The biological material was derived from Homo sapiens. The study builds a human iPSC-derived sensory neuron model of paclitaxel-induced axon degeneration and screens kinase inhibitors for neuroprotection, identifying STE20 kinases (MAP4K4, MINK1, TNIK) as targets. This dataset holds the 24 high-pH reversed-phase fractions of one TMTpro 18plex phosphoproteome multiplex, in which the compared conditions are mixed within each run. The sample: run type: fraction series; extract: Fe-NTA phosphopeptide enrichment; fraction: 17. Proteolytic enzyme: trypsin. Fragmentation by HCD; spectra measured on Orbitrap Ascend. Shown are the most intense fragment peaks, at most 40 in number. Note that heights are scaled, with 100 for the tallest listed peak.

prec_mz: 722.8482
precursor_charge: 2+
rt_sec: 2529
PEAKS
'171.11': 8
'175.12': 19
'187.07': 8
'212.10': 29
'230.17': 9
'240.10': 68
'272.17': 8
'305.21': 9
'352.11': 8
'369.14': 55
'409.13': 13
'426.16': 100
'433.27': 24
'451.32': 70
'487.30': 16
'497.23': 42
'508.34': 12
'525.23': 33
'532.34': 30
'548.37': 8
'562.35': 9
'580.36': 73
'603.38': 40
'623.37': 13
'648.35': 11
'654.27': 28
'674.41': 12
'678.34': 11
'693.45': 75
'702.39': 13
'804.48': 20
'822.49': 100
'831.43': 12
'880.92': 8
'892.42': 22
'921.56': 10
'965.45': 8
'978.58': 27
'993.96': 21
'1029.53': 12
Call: [Acetyl]-S[Phospho]QEGVELEK[TMTpro]
Reliability: very high
Could also be: none found
Chemical formula: C52[13C]7H99N12[15N]2O25P
Calculated monoisotopic mass: 1443.6819 Da
Mass error: -0.0 ppm
Backbone bonds with an ion: 6 of 8
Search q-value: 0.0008
Protein: Shiftless antiviral inhibitor of ribosomal frameshifting protein (SHFL, Q9NUL5)
Location: 2-10
Species: Homo sapiens
Observed mass: 1443.682 Da
Residues the ladder does not order: S1-E3
Peaks accounted for: 426.16 (b4-H3PO4); 822.49 (y4); 693.45 (y3); 580.36 (y2); 451.32 (y1); 240.10 (b2-H3PO4); 369.14 (b3-H3PO4); 525.23 (b5-H3PO4); 654.27 (b6-H3PO4); 978.58 (y6); 804.48 (y4-H2O); 921.56 (y5); 562.35 (y2-H2O); 305.21 (intact tag); 187.07 (EG internal)